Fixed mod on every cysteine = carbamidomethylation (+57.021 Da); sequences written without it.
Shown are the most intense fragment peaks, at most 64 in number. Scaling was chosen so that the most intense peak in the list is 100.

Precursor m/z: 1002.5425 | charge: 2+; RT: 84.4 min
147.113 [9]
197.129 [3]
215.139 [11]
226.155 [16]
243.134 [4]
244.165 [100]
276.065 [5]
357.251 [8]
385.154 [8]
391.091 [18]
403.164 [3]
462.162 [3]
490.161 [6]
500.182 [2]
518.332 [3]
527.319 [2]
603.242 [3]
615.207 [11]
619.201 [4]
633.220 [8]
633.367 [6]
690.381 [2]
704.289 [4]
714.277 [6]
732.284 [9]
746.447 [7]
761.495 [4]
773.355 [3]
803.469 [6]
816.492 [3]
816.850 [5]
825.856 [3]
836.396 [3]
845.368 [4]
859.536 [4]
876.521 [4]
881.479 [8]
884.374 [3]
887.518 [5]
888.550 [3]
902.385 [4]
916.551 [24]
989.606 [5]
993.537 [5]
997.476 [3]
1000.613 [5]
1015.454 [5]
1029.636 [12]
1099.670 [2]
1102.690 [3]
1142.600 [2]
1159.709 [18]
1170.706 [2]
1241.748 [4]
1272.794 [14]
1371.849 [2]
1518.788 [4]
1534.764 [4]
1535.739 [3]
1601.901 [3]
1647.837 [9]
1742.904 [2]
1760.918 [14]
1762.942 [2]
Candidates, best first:
  EICDDVLGLLDKYLIPK, probability 99%
Modifications: only the fixed ones
Molecular formula: C91H150N20O28S
Error: +2.8 ppm
Cleavages seen: 13 of 16
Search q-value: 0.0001
Species: Psylliodes chrysocephalus
Ions assigned: y1 at 147.113, y2 at 244.165, y3 at 357.251, y6 at 761.495, y7 at 876.521, y8 at 989.606, y9 at 1102.690, y10 at 1159.709, y11 at 1272.794, y12 at 1371.849, y14 at 1601.901, y15++ at 881.479, b2 at 243.134, b3 at 403.164, b5 at 633.220, b6 at 732.284, b7 at 845.368, b8 at 902.385, b13 at 1534.764, b14 at 1647.837, b15 at 1760.918, y2-H2O at 226.155, b3-H2O at 385.154, b4-H2O at 500.182, b5-H2O at 615.207, b6-H2O at 714.277, b8-H2O at 884.374, b9-H2O at 997.476, b15-H2O at 1742.904, a2 at 215.139, a6 at 704.289, prec-H2O++ at 993.537, int. CD at 276.065, int. CDD at 391.091, int. CDDV at 490.161, int. KYLI at 518.332

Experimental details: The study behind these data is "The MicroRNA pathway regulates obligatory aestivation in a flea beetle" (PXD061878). Organism(s): Psylliodes chrysocephalus. Recorded for this sample: material: whole body, adult females (pool of 4). Cleavage enzyme: trypsin. Instrument: Q Exactive; fragmentation: HCD.